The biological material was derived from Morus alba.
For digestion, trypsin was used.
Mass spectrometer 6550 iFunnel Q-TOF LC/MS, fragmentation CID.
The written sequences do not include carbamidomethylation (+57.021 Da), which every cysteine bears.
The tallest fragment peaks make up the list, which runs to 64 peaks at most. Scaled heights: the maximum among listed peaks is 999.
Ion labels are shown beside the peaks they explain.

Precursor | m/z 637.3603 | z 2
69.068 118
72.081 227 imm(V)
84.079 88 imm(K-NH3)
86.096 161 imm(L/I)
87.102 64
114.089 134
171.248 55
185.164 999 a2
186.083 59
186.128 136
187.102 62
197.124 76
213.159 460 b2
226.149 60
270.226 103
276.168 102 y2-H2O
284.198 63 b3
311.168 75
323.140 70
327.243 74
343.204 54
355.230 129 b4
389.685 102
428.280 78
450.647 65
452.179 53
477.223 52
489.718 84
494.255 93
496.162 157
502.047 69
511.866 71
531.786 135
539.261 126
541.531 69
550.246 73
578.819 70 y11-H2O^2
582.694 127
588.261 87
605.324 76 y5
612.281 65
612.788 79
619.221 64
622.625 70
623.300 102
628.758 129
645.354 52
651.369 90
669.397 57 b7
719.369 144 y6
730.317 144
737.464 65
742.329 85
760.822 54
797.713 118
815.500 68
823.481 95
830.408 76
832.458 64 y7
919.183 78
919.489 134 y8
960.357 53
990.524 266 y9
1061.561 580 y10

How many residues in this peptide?
It contains 12 residues.

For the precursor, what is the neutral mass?
Multiplying (m/z − 1.00728) by 2 gives a neutral mass of 1272.706 Da.

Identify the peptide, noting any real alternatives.
VIAASLNPVDFK (confidence 99%)

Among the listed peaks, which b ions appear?
b2, b3, b4 and b7.

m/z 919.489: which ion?
The ion y8 gives the peak at m/z 919.489; it corresponds to the last 8 residues (SLNPVDFK), charge 1+.

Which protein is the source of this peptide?
Quinone oxidoreductase-like protein (L484_020496, W9S0J5, Morus notabilis), residues 49 to 60.

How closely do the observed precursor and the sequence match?
Using the theoretical m/z of 637.3612, one obtains an error of -1.4 ppm.